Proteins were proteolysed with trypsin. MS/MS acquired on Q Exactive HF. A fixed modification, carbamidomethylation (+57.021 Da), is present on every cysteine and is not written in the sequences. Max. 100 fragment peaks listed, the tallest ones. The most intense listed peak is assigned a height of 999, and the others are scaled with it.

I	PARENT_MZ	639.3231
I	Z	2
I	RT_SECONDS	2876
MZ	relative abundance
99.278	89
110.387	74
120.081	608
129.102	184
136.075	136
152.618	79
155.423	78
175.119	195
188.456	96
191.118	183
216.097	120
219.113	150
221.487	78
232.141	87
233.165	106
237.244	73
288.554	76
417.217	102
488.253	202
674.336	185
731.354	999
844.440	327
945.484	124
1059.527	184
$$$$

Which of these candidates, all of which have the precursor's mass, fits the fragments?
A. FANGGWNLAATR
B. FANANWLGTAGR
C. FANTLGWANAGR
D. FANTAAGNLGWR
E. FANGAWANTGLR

C; FANTLGWANAGR. Matched fragment ions of the b and y series: 4 for A, 5 for B, 10 for C, 5 for D and 4 for E.

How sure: 0.99
Fragment annotation: Imm-F = 120.081, y1 = 175.119, a2 = 191.118, int. NT = 216.097, b2 = 219.113, y2 = 232.141, y4 = 417.217, y5 = 488.253, y6 = 674.336, y7 = 731.354, y8 = 844.440, y9 = 945.484, y10 = 1059.527